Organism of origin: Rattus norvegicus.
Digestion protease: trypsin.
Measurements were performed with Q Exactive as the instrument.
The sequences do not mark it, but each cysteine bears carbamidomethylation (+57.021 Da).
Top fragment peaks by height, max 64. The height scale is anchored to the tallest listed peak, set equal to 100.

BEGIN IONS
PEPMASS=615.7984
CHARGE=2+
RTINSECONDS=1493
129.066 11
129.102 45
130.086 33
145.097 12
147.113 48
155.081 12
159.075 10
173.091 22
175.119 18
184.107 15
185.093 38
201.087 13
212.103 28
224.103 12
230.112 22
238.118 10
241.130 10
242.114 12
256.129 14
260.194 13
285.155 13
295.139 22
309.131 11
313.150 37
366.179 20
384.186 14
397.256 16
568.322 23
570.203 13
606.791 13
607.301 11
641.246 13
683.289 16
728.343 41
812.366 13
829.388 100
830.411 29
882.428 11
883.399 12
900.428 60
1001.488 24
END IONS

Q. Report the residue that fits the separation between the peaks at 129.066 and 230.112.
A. The step is 101.046; threonine (T) has residue mass 101.048 and matches it.

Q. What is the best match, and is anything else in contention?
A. AGTTATCGNHIK
Assignment confidence: very high
Alternative assignments: nothing close

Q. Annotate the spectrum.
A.
mz,ion
129.07,b2
129.10,y1-H2O
130.09,y1-NH3
145.10,TA-CO internal
147.11,y1
155.08,TA-H2O internal
159.08,GT internal
173.09,TA internal
212.10,b3-H2O
230.11,b3
260.19,y2
309.13,GNH internal
313.15,b4-H2O
384.19,b5-H2O
397.26,y3
568.32,y5
606.79,precursor-H2O^2+
728.34,y6
812.37,y7-NH3
829.39,y7
882.43,y8-H2O
883.40,y8-NH3
900.43,y8
1001.49,y9

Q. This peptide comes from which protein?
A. Coronin-7 (Coro7, O35828), residues 28 to 39 (not unique: other genes encoding it, 1).

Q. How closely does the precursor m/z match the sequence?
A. Expected m/z 615.7984; deviation 0.0 ppm.